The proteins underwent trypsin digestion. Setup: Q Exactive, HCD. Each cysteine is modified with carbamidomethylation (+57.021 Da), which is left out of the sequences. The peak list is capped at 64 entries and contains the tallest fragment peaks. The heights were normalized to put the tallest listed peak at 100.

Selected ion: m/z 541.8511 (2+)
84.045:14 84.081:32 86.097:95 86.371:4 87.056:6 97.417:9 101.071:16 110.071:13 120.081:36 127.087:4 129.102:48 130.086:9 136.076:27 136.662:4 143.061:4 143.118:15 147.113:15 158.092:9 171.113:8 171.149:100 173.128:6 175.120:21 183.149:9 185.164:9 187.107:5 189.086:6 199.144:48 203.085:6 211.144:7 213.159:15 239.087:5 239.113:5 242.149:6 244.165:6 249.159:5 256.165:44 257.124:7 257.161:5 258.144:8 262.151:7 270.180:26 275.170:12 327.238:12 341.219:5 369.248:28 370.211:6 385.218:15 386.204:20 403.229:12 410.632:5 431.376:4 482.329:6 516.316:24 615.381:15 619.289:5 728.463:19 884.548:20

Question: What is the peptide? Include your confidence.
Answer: VVGVLVIQQK, almost certain, 99%

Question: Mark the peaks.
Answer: imm(Q-NH3) at 84.05, imm(K-NH3) at 84.08, imm(L/I) at 86.10, imm(Q) at 101.07, y1-H2O at 129.10, y1-NH3 at 130.09, y1 at 147.11, a2 at 171.15, int VL-CO at 185.16, b2 at 199.14, int VL at 213.16, int IQ at 242.15, b3 at 256.17, int QQ at 257.12, y2-H2O at 257.16, y2-NH3 at 258.14, int GVL at 270.18, y2 at 275.17, int VIQ at 341.22, int VGVL at 369.25, y3-H2O at 385.22, y3-NH3 at 386.20, y3 at 403.23, y4 at 516.32, y5 at 615.38, y6 at 728.46, y8 at 884.55

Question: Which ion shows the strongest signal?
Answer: Peak m/z 171.149 -> a2: the first 2 residues (VV), charge 1+, minus CO.

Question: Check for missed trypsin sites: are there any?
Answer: None present.